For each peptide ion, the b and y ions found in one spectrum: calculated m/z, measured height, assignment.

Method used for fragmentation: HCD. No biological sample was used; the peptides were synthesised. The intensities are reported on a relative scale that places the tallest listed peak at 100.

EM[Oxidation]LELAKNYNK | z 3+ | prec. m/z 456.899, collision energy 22
```
[147.1128:29] y1
[261.1557:33] y2
[277.0853:11] b2
[333.6821:49] y5(2+)
[369.2007:80] y6(2+)
[390.1693:8] b3
[424.2191:100] y3
[425.7427:88] y7(2+)
[490.2640:31] y8(2+)
[519.2119:30] b4
[546.8060:88] y9(2+)
[620.3237:7] y10(2+)
[632.2960:38] b5
[666.3569:57] y5
[703.3331:17] b6
[737.3940:40] y6
[850.4781:18] y7
[979.5208:3] y8
```

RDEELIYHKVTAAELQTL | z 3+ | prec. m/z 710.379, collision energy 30
```
[132.1019:36] y1
[233.1496:81] y2
[272.1353:6] b2
[361.2082:6] y3
[378.6980:2] b6(2+)
[401.1779:4] b3
[528.7591:8] b8(2+)
[530.2205:10] b4
[592.8066:31] b9(2+)
[642.3408:25] b10(2+)
[643.3046:17] b5
[692.8646:15] b11(2+)
[728.3832:25] b12(2+)
[756.3887:35] b6
[763.9017:36] b13(2+)
[828.4230:100] b14(2+)
[884.9650:63] b15(2+)
[919.4520:31] b7
[948.9943:25] b16(2+)
[1056.5109:26] b8
[1184.6058:3] b9
[1283.6743:2] b10
```

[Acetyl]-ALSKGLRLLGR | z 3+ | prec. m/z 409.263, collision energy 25
```
[175.1190:3] y1
[227.1390:19] b2
[232.1404:1] y2
[307.7085:1] y5(2+)
[314.1711:4] b3
[345.2245:1] y3
[364.2505:3] y6(2+)
[384.7400:4] b7(2+)
[392.7612:42] y7(2+)
[456.8087:32] y8(2+)
[458.3085:3] y4
[500.3247:100] y9(2+)
[556.8668:44] y10(2+)
```

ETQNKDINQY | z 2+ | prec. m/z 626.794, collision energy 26
```
[182.0812:54] y1
[231.0975:22] b2
[310.1397:66] y2
[359.1561:9] b3
[424.1827:43] y3
[472.2276:36] b8(2+)
[473.1991:9] b4
[511.7487:18] y8(2+)
[536.2569:62] b9(2+)
[537.2667:5] y4
[652.2937:4] y5
[716.3210:28] b6
[780.3887:16] y6
[829.4050:83] b7
[894.4316:48] y7
[943.4479:100] b8
[1022.4902:28] y8
[1071.5065:18] b9
```